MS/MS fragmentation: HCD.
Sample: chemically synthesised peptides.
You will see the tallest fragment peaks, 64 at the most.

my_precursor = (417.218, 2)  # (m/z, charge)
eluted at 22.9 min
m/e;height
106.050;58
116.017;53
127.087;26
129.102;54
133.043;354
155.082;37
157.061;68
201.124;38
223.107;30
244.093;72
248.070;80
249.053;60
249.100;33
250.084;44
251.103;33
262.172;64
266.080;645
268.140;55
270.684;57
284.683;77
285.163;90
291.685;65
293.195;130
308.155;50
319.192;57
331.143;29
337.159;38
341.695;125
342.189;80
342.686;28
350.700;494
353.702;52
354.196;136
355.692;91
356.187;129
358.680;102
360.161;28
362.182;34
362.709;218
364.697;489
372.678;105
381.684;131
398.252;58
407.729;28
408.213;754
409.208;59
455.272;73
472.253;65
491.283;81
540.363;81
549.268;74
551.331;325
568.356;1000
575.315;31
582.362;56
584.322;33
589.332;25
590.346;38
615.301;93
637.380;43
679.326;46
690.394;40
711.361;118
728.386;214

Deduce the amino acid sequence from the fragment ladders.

Precursor record: m/z 417.218 | charge 2+ | neutral mass 832.421 Da.

Starting from water plus a proton (19.018), the y series reads from the C-terminus:
y1 106.050: +87.032 = S
y2 266.080: +160.030 = C(+57.02)
y? 549.268: +283.188 = a gap that this step does not resolve
Subtract the last y ion from the whole peptide (MH+): 284.16 = possibly Q + R

b ladder (N-terminus first), start = proton (1.007):
b2 285.163: +284.156 = possibly Q + R
b3 398.252: +113.089 = L/I
b4 455.272: +57.020 = G
b5 568.356: +113.084 = L/I
b6 728.386: +160.030 = C(+57.02)
The last b ion falls 87.03 short of MH+ minus water, which corresponds to S

So far the sequence reads [284.156]LGLC[+57.0215]S, with masses in place of the unread parts. Mass does not tell L from I, so L stands for either.

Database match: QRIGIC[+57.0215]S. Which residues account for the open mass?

The gap of 284.156 is QR, calculated 284.160.
The whole peptide comes to 832.423 Da, against 832.421 measured.

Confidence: confident, 98%
Assignments:
m/z 106.050: y1
m/z 133.043: imm. C(cam)
m/z 248.070: y2-H2O
m/z 266.080: y2
m/z 268.140: b2-NH3
m/z 284.683: b5^2
m/z 285.163: b2
m/z 331.143: internal GIC[+57.0215]
m/z 355.692: b6-H2O^2
m/z 356.187: b6-NH3^2
m/z 364.697: b6^2
m/z 398.252: b3
m/z 408.213: precursor-H2O^2
m/z 455.272: b4
m/z 540.363: a5
m/z 549.268: y5
m/z 551.331: b5-NH3
m/z 568.356: b5
m/z 711.361: b6-NH3
m/z 728.386: b6